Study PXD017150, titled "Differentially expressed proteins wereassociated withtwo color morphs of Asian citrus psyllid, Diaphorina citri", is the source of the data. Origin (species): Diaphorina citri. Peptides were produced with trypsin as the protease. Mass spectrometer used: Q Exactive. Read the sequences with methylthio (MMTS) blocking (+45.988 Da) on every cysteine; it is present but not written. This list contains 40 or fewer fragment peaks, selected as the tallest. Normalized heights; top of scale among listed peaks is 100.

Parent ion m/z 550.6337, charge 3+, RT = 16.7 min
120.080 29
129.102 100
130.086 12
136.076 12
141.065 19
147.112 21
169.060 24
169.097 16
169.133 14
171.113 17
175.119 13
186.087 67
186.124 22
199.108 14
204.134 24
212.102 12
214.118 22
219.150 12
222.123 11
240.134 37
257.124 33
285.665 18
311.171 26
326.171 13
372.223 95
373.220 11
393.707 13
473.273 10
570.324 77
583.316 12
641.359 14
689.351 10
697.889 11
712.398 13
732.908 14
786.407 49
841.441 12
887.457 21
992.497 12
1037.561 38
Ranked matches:
- ANAVEKPVEAAPTPAGK 99%
Modifications: none
Bonds covered: 11 of 16
Source protein: Proteoglycan 4-like (LOC103524980, A0A3Q0INY9)
Protein's organism: Diaphorina citri
Precursor neutral mass: 1648.879 Da
Fragment assignments:
120.080 29 ?
129.102 100 y1-H2O
130.086 12 y1-NH3
136.076 12 ?
141.065 19 ?
147.112 21 y1
169.060 24 b2-NH3
169.097 16 int(AP)
169.133 14 ?
171.113 17 int(AV)
175.119 13 ?
186.087 67 b2
186.124 22 y2-H2O
199.108 14 int(PT)
204.134 24 y2
212.102 12 ?
214.118 22 ?
219.150 12 ?
222.123 11 ?
240.134 37 int(AAP)
257.124 33 b3
285.665 18 y6++
311.171 26 ?
326.171 13 int(PVE)
372.223 95 y4
373.220 11 ?
393.707 13 ?
473.273 10 y5
570.324 77 y6
583.316 12 ?
641.359 14 y7
689.351 10 ?
697.889 11 ?
712.398 13 y8
732.908 14 y15++
786.407 49 ?
841.441 12 y9
887.457 21 ?
992.497 12 b10-NH3
1037.561 38 y11